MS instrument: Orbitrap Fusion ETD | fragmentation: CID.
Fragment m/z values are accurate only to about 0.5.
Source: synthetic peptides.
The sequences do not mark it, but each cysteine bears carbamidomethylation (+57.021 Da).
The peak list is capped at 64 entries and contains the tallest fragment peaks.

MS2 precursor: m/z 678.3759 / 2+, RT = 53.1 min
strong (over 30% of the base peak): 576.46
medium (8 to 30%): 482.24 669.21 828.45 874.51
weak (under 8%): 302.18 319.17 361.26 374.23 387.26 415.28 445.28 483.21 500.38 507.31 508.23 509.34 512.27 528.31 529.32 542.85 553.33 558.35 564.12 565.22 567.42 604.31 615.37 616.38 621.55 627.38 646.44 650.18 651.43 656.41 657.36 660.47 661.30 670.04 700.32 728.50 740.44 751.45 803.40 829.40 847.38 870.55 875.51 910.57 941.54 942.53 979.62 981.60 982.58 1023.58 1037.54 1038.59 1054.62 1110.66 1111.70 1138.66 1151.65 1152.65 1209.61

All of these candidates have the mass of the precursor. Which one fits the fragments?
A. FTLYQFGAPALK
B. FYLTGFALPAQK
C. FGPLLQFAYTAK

The peptide is FGPLLQFAYTAK (C). How many b and y ions does each candidate match? 1 for A, 3 for B and 18 for C.

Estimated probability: 99%
Fragment assignments:
  319.17 y3
  482.24 y4
  553.33 y5
  700.32 y6
  828.45 y7
  941.54 y8
  1151.65 y10
  576.46 y10++
  415.28 b4
  528.31 b5
  656.41 b6
  803.40 b7
  874.51 b8
  567.42 y10-H2O++
  669.21 prec-H2O++
  483.21 y4 M+1
  529.32 b5 M+1
  829.40 y7 M+1
  875.51 b8 M+1
  942.53 y8 M+1
  1152.65 y10 M+1